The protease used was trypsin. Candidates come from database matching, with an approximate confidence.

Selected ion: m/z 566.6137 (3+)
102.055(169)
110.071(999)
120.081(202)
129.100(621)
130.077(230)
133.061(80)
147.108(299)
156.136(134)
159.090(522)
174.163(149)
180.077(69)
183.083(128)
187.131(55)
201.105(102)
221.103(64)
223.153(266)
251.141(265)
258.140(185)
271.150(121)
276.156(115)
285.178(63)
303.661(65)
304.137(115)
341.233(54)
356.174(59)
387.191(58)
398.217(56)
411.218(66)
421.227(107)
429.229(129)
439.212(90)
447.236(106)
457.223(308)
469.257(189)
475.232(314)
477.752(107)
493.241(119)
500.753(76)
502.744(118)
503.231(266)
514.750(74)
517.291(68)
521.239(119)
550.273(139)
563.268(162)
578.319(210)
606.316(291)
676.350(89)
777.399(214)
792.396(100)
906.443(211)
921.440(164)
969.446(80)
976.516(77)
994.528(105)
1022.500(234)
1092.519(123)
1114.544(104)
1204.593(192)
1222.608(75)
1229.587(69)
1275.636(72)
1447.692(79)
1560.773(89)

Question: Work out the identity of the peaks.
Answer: y2 +EK (276.156) | y5 +SAE (563.268) | y6 +L (676.350) | y7 +T (777.399) | y8 +E (906.443) | y9 +W (1092.519) | y10 +H (1229.587) | y12 +FA (1447.692) | y13 +L (1560.773) | b3 +HLF (398.217) | b4 +A (469.257) | b5 +H (606.316) | b5^2 (303.661) | b6 +W (792.396) | b7 +E (921.440) | b8 +T (1022.500) | b10 +LS (1222.608) | y3-H2O (387.191) | b8-H2O^2 (502.744) | b10-H2O (1204.593) | b11-H2O (1275.636) | a2 (223.153) | a5 (578.319) | FAH internal (356.174) | E immonium (102.055) | H immonium (110.071) | F immonium (120.081) | W immonium (159.090)

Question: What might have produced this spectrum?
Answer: HLFAHWETLSAEEK
Conf.: 99%
Could also be: none in contention

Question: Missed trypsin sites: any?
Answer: The peptide contains none.